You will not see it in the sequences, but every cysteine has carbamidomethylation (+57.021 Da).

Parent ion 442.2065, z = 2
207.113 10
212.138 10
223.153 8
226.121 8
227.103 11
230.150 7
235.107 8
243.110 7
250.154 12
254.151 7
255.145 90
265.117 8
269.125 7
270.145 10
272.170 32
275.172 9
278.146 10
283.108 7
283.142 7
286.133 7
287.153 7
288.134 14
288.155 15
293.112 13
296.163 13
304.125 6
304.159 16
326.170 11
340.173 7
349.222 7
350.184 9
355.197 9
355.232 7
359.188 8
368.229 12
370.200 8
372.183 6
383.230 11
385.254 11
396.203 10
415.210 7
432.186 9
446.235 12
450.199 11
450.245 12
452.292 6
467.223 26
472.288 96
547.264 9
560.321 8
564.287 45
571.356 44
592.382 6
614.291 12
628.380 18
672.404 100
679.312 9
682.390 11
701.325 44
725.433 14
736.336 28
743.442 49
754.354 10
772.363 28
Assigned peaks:
| m/z | ion |
|---|---|
| 450.245 | y3 |
| 547.264 | y4-NH3 |
| 564.287 | y4 |
| 679.312 | y5 |
| 736.336 | y6 |
ID: FGDNQFR, moderate, 80%
Observed mass: 882.398 Da

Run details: Taxon: Arabidopsis thaliana. Conditions of this sample: extract: IgG bead affinity purification, in-gel tryptic digest. The protease used was trypsin. MS used: maXis.